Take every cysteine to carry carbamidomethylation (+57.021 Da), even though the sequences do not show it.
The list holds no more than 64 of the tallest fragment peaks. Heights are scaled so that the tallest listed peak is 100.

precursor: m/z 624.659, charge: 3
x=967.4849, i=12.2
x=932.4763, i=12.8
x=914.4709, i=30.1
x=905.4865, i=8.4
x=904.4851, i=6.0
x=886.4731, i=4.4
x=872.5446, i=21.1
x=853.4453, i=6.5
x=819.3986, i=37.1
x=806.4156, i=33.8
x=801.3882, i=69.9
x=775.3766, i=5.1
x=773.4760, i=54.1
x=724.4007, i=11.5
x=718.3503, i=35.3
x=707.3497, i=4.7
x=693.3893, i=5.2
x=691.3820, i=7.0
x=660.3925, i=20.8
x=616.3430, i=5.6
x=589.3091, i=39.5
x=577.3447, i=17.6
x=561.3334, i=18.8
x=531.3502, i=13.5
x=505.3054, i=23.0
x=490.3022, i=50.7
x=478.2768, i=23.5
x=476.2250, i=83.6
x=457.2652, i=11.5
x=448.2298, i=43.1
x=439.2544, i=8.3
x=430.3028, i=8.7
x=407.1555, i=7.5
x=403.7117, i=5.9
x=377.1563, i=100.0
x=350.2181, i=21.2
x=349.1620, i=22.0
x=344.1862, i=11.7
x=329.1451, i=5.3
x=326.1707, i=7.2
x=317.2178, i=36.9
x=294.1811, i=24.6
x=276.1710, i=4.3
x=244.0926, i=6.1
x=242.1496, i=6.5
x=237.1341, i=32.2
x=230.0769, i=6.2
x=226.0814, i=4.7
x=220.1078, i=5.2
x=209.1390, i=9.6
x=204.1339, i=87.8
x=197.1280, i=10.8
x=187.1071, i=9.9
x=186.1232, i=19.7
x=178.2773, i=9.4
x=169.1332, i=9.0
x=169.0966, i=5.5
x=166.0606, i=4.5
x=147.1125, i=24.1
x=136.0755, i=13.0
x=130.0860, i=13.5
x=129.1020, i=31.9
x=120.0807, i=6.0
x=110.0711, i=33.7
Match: VHIQVNDVNEYAPVFK (confident, 99%)
Modifications: none
Molecular formula: C86H130N22O25
Calculated monoisotopic mass: 1870.9577 Da
From protein: Calsyntenin-1 (CLSTN1, O94985)
Position in protein: 150-165
Species: Homo sapiens
Neutral mass: 1870.955 Da
What each peak is: 490.3022 is y4+; 806.4156 is b7+; 110.0711 is imm(H); 237.1341 is b2+; 129.1020 is y1-H2O+; 294.1811 is y2+; 147.1125 is y1+; 478.2768 is b4+; 350.2181 is b3+; 561.3334 is y5+; 577.3447 is b5+; 130.0860 is y1-NH3+; 136.0755 is imm(Y); 967.4849 is y8+; 724.4007 is y6+; 197.1280 is y3++; 209.1390 is a2+; 905.4865 is b8+; 407.1555 is internal NEY; 691.3820 is b6+; 853.4453 is y7+; 120.0807 is imm(F); 403.7117 is b7++; 329.1451 is internal VND; 276.1710 is y2-H2O+

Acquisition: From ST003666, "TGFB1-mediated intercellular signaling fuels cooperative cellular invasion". The sample material stems from Homo sapiens. The study asks how leader and follower cell subpopulations, isolated from a collectively invading cancer cell population by image-guided selection (SaGA), communicate during cooperative invasion. Conditioned media from the two subpopulations were compared by label-free proteomics to define differences in their secreted proteins. Sample conditions: material: conditioned medium; strain: follower subpopulation. Digestion of the proteins employed trypsin. For these measurements the instrument was Thermo Orbitrap Fusion Lumos Tribrid and fragmentation was done by HCD.